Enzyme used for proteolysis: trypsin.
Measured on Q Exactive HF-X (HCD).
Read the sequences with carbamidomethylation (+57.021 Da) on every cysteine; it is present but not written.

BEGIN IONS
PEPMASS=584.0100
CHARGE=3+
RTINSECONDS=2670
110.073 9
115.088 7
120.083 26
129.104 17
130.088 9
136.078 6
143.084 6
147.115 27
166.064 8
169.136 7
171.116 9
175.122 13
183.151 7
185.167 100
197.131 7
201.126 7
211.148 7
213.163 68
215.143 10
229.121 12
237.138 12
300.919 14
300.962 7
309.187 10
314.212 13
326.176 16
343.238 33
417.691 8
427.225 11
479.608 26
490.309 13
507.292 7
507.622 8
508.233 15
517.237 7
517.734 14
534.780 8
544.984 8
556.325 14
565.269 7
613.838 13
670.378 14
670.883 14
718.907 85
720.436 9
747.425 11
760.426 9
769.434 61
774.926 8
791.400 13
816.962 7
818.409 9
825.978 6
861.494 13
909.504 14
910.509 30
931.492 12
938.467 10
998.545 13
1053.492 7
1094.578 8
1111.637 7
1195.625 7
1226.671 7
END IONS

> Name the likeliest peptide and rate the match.
VLTPLDIHNKEFPVK [99%]

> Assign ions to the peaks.
  110.073 H immonium
  120.083 F immonium
  129.104 y1-18
  130.088 y1-17
  147.115 y1
  169.136 PV-28 internal
  183.151 PL-28 internal
  185.167 a2
  197.131 PV internal
  201.126 LD-28 internal
  211.148 PL internal
  213.163 b2
  215.143 LT internal
  229.121 LD internal
  314.212 b3
  326.176 PLD internal
  343.238 y3
  427.225 TPLD internal
  479.608 y12^3
  490.309 y4
  556.325 y9^2
  613.838 y10^2
  670.378 y11^2
  670.883 y11^2 iso1
  718.907 y12^2
  760.426 y13-18^2
  769.434 y13^2
  816.962 y14-18^2
  825.978 y14^2
  861.494 y7
  1111.637 y9
  1226.671 y10